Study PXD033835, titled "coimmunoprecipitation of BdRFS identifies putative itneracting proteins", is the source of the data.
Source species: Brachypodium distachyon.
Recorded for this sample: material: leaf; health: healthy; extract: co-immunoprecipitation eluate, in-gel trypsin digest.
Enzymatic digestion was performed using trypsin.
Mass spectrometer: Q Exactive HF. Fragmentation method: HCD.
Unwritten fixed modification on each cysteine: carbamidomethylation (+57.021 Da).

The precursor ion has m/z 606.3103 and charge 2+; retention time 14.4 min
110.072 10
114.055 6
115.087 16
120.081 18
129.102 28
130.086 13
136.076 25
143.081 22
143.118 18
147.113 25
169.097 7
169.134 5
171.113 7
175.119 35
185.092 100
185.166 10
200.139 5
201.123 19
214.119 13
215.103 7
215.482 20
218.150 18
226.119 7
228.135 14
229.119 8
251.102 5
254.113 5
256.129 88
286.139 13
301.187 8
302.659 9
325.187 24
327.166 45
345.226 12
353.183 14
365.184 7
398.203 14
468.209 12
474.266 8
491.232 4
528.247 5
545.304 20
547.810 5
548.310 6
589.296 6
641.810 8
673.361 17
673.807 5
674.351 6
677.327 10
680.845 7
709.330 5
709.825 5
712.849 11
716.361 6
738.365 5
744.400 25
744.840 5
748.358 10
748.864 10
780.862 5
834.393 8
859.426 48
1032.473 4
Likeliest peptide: [Gln->pyro-Glu]-QAAVDAQAEAVR [highly likely]
Mods: cyclisation to pyroglutamate on the N-terminus | Formula: C50H82N16O19 | Mass error: +9.8 ppm | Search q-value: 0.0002 | Neutral mass: 1210.606 Da
Fragment annotation: y1 175.119, a3 226.119, b3 254.113, internal AVD 286.139, a4 325.187, y3 345.226, b4 353.183, b5 468.209, y4 474.266, y5 545.304, y6 673.361, y7 744.400, y8 859.426